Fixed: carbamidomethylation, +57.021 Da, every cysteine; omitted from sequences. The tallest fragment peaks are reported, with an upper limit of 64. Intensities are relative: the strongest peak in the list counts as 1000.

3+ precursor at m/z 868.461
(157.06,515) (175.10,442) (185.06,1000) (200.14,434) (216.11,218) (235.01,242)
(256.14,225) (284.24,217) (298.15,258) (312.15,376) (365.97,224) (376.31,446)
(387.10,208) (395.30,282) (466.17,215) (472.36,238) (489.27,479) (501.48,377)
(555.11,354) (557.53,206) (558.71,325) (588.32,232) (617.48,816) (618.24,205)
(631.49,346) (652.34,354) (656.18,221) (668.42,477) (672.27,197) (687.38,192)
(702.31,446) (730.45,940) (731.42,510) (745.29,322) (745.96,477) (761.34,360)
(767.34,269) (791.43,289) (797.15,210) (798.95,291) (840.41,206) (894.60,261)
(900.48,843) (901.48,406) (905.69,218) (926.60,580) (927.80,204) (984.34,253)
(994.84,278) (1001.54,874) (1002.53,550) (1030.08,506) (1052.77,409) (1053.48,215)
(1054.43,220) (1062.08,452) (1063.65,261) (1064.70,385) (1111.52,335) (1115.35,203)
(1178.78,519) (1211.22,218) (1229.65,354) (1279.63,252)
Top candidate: LTTALHDLASTHIDLPHVIGGEHR (prob. 99%)
Modified residues: none | Formula: C114H183N35O35 | Calculated monoisotopic mass: 2602.3616 Da | Explained intensity: 35% | Species: Mycolicibacterium smegmatis | Residues the ladder does not order: L1-T2, T3-A4, L8-H12, P16-H17, G21-E22
Peak identities:
mz,ion
175.10,y1
312.15,y2
555.11,y5
668.42,y6
767.34,y7
1001.54,y9
501.48,y9 2+
1229.65,y11
672.27,y12 2+
926.60,y17 2+
984.34,y18 2+
1052.77,y19 2+
702.31,y19 3+
797.15,y22 3+
387.10,b4
631.49,b12 2+
745.29,b14 2+
1053.48,b20 2+
298.15,b3-H2O
472.36,a5
157.06,y1-H2O or y2 2+
1002.53,y9 13C

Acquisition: Origin (species): Mycolicibacterium smegmatis. Conditions of this sample: material: whole cells; medium: Middlebrook 7H9; time: mid-exponential phase (OD600 0.8); genotype: nagA deletion mutant. The protease used was trypsin. Measurements were performed with Orbitrap Fusion as the instrument. The fragment scans are low resolution (about ±0.5 m/z).